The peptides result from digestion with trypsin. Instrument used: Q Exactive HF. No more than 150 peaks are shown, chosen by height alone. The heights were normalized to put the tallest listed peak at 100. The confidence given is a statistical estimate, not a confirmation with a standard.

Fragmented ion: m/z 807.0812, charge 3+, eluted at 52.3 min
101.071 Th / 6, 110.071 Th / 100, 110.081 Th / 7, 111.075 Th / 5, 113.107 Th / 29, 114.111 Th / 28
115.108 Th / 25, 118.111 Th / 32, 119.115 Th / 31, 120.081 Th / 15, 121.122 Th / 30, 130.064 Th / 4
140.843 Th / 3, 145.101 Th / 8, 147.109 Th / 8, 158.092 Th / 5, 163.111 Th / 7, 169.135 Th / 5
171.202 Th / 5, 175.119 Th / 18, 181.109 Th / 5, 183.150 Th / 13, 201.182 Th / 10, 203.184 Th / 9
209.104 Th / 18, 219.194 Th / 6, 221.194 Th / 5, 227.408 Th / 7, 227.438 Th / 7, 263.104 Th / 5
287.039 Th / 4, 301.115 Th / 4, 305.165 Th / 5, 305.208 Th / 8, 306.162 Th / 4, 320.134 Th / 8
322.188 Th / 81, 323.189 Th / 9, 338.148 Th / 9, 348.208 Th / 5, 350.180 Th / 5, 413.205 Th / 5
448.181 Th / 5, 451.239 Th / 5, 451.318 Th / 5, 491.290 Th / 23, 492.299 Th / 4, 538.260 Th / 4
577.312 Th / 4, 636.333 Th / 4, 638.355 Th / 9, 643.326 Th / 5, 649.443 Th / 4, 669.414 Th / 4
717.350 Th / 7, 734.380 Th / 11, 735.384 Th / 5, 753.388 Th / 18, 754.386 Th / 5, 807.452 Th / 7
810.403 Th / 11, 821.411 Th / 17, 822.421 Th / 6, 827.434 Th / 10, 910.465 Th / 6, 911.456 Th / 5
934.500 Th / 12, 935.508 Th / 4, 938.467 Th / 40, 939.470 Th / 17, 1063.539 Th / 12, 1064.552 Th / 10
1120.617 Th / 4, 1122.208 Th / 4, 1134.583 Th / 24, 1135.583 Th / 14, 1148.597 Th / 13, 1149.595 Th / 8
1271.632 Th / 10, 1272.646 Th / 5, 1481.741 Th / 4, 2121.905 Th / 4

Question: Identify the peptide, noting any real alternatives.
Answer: [iTRAQ8plex]-WFN[Deamidated]GQPIHAELSPVTDFR
Reliability: 0.99
Other contenders: -

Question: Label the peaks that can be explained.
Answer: 175.119 -> y1+ | 322.188 -> y2+ | 538.260 -> y4+ | 734.380 -> y6+ | 821.411 -> y7+ | 934.500 -> y8+ | 1063.539 -> y9+ | 1134.583 -> y10+ | 1271.632 -> y11+ | 636.333 -> y11++ | 1481.741 -> y13+ | 491.290 -> b1+ | 638.355 -> b2+ | 753.388 -> b3+ | 810.403 -> b4+ | 938.467 -> b5+ | 1148.597 -> b7+ | 643.326 -> b8++ | 158.092 -> y1-NH3+ | 305.165 -> y2-NH3+ | 717.350 -> y6-NH3+ | 910.465 -> a5+ | 181.109 -> int. HA-CO | 209.104 -> int. HA | 263.104 -> int. FN[Deamidated] | 301.115 -> int. N[Deamidated]GQ | 413.205 -> int. PVTD | 448.181 -> int. FN[Deamidated]GQ | 101.071 -> Q immonium | 110.071 -> H immonium | 113.107 -> tag reporter | 114.111 -> tag reporter | 115.108 -> tag reporter | 118.111 -> tag reporter | 119.115 -> tag reporter | 121.122 -> tag reporter | 111.075 -> H immonium M+1 | 323.189 -> y2+ M+1 | 735.384 -> y6+ M+1 | 754.386 -> b3+ M+1 | 822.421 -> y7+ M+1 | 935.508 -> y8+ M+1 | 939.470 -> b5+ M+1 | 1135.583 -> y10+ M+1 | 1149.595 -> b7+ M+1 | 1272.646 -> y11+ M+1